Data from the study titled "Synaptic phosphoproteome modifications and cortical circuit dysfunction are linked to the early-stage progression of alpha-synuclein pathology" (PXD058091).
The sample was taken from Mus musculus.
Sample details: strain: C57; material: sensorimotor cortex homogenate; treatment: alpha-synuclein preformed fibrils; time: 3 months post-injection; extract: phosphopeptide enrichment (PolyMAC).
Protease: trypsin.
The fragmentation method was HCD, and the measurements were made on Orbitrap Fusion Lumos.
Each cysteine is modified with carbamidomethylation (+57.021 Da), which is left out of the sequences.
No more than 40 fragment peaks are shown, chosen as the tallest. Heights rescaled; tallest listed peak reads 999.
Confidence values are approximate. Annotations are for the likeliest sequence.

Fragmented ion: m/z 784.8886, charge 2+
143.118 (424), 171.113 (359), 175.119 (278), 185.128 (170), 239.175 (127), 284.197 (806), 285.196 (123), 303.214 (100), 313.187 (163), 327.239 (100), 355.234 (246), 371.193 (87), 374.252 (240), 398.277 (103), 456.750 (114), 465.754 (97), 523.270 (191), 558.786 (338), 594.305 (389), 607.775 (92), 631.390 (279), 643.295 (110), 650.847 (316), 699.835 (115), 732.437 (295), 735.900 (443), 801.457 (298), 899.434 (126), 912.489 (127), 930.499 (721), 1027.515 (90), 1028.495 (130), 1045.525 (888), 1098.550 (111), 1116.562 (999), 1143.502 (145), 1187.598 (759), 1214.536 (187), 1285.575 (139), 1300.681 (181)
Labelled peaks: 1116.56 -> y11-H3PO4, 1045.53 -> y10-H3PO4, 284.20 -> b3, 1187.60 -> y12-H3PO4, 930.50 -> y9-H3PO4, 735.90 -> precursor-H3PO4(2+), 143.12 -> a2, 594.31 -> y12-H3PO4(2+), 171.11 -> b2, 558.79 -> y11-H3PO4(2+), 650.85 -> y13-H3PO4(2+), 801.46 -> y8-H3PO4, 732.44 -> y7, 631.39 -> y6, 175.12 -> y1, 355.23 -> b4, 374.25 -> y3, 523.27 -> y10-H3PO4(2+), 1214.54 -> y11, 1300.68 -> y13-H3PO4, 185.13 -> int. LA, 1143.50 -> y10, 1285.58 -> y12, 899.43 -> y8, 699.84 -> y13(2+), 643.30 -> y12(2+), 327.24 -> a4, 303.21 -> y2, 465.75 -> y9-H3PO4(2+), 607.78 -> y11(2+), 371.19 -> int. LAAD
Rank 1: GILAADES(ph)TGSIAKR
Probability: 98%
Also possible: nothing close
Formula: C62H110N19O26P | Monoisotopic mass: 1567.7607 Da | Error: +1.2 ppm | Matched intensity: 90% | Bond coverage: 10 of 14 | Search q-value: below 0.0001 | Observed mass: 1567.763 Da | Residues the ladder does not order: G1-I2, D6-E7, G10-I12